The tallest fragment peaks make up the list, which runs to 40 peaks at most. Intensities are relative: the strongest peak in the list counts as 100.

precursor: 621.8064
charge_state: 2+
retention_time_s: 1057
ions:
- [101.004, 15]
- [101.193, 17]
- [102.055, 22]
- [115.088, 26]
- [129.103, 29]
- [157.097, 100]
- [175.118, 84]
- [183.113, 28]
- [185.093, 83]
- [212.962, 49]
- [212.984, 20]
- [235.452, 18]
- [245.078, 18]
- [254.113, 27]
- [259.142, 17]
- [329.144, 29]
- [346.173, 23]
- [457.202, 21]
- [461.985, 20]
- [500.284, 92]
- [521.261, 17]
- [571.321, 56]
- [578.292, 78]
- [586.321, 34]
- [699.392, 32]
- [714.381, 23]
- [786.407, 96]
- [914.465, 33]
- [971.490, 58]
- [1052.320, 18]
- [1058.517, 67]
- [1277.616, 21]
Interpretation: SPSGQSQAPLDR
ID confidence: very high, 99%
Molecular formula: C50H83N17O20 | Calculated mass: 1241.6000 Da | Precursor error: -1.4 ppm | Share of listed intensity explained: 65% | From protein: peptidylprolyl isomerase (FKBP15, A0AAA9TG77) | Protein positions: 953-964 | Organism: Bos taurus | Observed mass: 1241.598 Da
Annotation: 157.10 a2, 175.12 y1, 185.09 b2, 254.11 b3-H2O, 329.14 b4, 457.20 b5, 500.28 y4, 571.32 y5, 578.29 y11++, 786.41 y7, 914.47 y8, 971.49 y9, 1058.52 y10

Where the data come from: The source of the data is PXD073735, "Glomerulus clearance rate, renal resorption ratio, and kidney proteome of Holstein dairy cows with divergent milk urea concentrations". The sample was prepared from Bos taurus. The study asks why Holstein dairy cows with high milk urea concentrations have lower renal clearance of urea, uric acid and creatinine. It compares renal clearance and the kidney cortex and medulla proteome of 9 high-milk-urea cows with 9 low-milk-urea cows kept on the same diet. The sample: strain: German Holstein; material: kidney cortex and medulla; medium: total mixed ration, 15% crude protein. Proteins were cut into peptides with trypsin. Run on Q Exactive HF.